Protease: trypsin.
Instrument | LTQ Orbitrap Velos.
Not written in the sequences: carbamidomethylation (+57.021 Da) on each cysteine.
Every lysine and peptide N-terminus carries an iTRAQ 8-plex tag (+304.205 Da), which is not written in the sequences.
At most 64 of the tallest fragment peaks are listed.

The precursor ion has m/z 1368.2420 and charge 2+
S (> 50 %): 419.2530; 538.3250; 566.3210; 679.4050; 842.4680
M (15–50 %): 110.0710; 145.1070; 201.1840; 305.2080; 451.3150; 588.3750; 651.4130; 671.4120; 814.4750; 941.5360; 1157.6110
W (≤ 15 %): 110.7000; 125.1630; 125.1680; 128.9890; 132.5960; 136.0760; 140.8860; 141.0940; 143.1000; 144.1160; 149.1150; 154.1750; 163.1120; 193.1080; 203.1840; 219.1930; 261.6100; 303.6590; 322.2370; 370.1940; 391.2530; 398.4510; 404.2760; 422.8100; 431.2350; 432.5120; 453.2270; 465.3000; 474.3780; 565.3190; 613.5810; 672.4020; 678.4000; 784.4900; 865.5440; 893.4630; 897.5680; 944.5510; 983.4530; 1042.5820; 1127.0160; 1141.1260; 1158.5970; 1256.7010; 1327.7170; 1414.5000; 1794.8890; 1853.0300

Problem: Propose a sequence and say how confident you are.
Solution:
1. NFLYVTDVANAFDIIM(+15.99)HK	secure

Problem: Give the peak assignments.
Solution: 419.2530: b1; 566.3210: b2; 679.4050: b3; 842.4680: b4; 538.3250: a2; 588.3750: y2; 451.3150: y1; 671.4120: y3-CH4SO; 1157.6110: b7; 651.4130: a3; 110.0710: imm. H; 941.5360: b5; 814.4750: a4; 784.4900: y4-CH4SO; 1042.5820: b6; 136.0760: imm. Y; 1327.7170: b9; 944.5510: y5-NH3

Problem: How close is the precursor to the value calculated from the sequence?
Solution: Theoretical m/z 1368.2380; mass error +2.9 ppm.

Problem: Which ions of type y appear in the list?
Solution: y1 and y2.